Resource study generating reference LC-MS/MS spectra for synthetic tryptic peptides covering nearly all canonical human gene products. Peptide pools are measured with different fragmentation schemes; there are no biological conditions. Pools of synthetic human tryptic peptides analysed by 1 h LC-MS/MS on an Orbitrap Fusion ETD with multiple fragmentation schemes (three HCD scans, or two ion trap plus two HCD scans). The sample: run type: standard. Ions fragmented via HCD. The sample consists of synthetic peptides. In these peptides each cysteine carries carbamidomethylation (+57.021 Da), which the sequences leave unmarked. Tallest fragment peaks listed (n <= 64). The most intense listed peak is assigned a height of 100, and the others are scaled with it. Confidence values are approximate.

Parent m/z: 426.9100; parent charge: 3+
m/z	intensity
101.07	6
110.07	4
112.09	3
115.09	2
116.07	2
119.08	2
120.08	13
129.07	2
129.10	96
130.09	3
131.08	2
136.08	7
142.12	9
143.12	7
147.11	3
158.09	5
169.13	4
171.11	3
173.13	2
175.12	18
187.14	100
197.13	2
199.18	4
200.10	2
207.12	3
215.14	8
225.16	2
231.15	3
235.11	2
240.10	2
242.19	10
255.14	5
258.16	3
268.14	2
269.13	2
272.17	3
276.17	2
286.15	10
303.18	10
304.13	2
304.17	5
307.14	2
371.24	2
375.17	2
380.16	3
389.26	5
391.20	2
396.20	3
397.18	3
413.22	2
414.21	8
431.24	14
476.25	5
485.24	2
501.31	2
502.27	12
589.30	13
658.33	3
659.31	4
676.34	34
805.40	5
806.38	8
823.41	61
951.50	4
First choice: TILKFSSAQQR
Est. probability: 0.99
Elemental formula: C56H95N17O17
Theoretical neutral mass: 1277.7092 Da
Share of listed intensity explained: 65%
Neutral mass: 1277.708 Da
Assignments: 187.14 [a2+] | 823.41 [y7+] | 676.34 [y6+] | 175.12 [y1+] | 431.24 [y3+] | 589.30 [y5+] | 120.08 [imm. F] | 502.27 [y4+] | 286.15 [y2-NH3+] | 303.18 [y2+] | 242.19 [int LK] | 806.38 [y7-NH3+] | 414.21 [y3-NH3+] | 215.14 [b2+] | 101.07 [imm. Q] | 805.40 [y7-H2O+] | 158.09 [y1-NH3+] | 389.26 [int LKF] | 476.25 [y8++] | 659.31 [y6-NH3+] | 951.50 [y8+] | 112.09 [imm. R-NH3] | 658.33 [y6-H2O+] | 197.13 [b2-H2O+] | 276.17 [int KF] | 235.11 [int FS] | 413.22 [y3-H2O+] | 485.24 [y4-NH3+] | 200.10 [int AQ]